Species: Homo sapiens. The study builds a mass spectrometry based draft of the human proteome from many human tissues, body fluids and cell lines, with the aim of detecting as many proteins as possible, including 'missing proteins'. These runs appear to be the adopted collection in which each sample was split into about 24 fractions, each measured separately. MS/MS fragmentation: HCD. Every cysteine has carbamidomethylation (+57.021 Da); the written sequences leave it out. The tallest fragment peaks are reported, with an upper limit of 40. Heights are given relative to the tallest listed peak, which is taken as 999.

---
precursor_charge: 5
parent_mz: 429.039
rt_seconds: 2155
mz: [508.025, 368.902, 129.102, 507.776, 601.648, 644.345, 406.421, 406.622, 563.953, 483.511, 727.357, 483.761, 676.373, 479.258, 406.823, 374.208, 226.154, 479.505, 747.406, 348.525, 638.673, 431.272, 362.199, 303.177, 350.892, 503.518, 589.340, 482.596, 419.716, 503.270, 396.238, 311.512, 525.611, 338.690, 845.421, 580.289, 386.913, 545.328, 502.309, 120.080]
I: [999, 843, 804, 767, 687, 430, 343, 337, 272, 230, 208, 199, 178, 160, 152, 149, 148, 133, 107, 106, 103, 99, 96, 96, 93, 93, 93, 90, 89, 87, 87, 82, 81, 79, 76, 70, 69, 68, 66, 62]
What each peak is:
303.18  y2
431.27  y3
502.31  y4
589.34  y5
676.37  y6
338.69  y6^2
747.41  y7
374.21  y7^2
311.51  y9^3
482.60  y13^3
525.61  y14^3
845.42  y15^2
563.95  y15^3
601.65  y16^3
644.35  y17^3
406.42  y18^5
580.29  y11-17^2
396.24  b7-18^2
406.62  y18^5 M+1
406.82  y18^5 M+2
Candidate peptides: {"LPKLDELRDEGKASSAKQR": "99%"}
Modifications: none | Calculated mass: 2140.1600 Da | Intensity explained: 40% | Backbone bonds with an ion: 13 of 18 | Protein's organism: Homo sapiens | Measured neutral mass: 2140.159 Da | Residues the ladder does not order: L7-E10, G11-K12, Q18-R19